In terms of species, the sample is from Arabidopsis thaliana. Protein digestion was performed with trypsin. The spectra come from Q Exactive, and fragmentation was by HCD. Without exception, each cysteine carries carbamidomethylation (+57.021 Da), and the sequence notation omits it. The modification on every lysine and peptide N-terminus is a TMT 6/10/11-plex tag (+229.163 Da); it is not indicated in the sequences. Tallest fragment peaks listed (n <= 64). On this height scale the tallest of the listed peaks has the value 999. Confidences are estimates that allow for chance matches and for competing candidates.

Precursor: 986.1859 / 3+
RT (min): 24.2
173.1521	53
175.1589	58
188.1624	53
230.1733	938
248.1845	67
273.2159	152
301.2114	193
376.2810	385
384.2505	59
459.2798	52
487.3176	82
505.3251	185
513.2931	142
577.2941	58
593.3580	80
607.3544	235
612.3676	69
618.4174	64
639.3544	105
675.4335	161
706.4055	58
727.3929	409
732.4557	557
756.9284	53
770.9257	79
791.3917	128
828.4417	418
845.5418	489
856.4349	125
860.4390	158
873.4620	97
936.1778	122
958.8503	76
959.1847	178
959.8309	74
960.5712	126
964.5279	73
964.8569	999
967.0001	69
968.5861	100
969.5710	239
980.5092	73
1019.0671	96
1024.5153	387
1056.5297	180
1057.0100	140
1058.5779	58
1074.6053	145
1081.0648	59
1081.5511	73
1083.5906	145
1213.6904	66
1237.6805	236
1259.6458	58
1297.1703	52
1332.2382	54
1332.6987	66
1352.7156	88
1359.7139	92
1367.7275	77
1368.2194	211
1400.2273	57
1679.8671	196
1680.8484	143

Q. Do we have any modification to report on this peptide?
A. Yes, it has oxidation on M2.

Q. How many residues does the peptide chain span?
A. The peptide has 20 residues.

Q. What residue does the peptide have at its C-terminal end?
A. K, that is, lysine.

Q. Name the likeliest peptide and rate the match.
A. AM(+15.99)EVDEKPTEDYNDIGGLEK, confident, 99%

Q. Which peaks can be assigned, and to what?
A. 230.1733 (cleaved tag) | 273.2159 (a1) | 301.2114 (b1) | 376.2810 (y1) | 384.2505 (b2-CH4SO) | 487.3176 (y2-H2O) | 505.3251 (y2) | 513.2931 (b3-CH4SO) | 577.2941 (b3) | 612.3676 (b4-CH4SO) | 618.4174 (y3) | 639.3544 (b7++) | 675.4335 (y4) | 727.3929 (b5-CH4SO) | 732.4557 (y5) | 791.3917 (b5) | 845.5418 (y6) | 856.4349 (b6-CH4SO) | 860.4390 (b11++) | 960.5712 (y7) | 964.8569 (precursor-CH4SO+++) | 980.5092 (precursor-NH3+++) | 1019.0671 (y14++) | 1074.6053 (y8) | 1083.5906 (y15++) | 1213.6904 (b7-CH4SO) | 1237.6805 (y9) | 1352.7156 (y10) | 1679.8671 (y13) | 1680.8484 (y13 isotope)

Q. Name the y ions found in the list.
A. y1, y2, y3, y4, y5, y6, y7, y8, y9, y10, y13, y14 and y15.

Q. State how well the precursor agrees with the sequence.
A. Theoretical m/z 986.1737; mass error +12.4 ppm.